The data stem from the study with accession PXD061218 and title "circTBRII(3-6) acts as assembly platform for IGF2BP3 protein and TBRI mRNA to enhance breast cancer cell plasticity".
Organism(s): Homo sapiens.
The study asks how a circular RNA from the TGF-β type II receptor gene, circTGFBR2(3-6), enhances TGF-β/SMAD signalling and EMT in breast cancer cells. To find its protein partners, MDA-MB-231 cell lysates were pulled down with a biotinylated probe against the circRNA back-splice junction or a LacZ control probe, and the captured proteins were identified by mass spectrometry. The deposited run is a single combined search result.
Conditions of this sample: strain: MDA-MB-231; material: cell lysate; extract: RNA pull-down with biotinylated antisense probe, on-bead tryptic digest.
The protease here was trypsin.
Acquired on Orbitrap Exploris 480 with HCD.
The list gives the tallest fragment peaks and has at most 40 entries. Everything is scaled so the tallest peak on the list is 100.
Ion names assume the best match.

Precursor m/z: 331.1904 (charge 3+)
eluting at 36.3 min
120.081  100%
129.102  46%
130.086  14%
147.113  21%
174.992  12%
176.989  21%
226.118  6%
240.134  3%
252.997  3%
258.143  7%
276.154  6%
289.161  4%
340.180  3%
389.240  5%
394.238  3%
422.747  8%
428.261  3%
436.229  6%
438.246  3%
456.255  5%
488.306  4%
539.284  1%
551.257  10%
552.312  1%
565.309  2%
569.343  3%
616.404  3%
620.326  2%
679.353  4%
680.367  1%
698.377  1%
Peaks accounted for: imm. F 120.081; y1-H2O 129.102; y1-NH3 130.086; y1 147.113; y2-H2O 258.143; y2 276.154; y3 389.240; y7++ 394.238; y8++ 422.747; y4 488.306; y5 616.404
Putative peptide: FGGNKVIEK
Estimated probability: 99%
Mods: none
Elemental formula: C45H74N12O13
Theoretical neutral mass: 990.5498 Da
Mass error: -0.5 ppm
Matched intensity: 69%
Cleavages seen: 7 of 8
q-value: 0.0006
Species: Homo sapiens
Neutral mass: 990.549 Da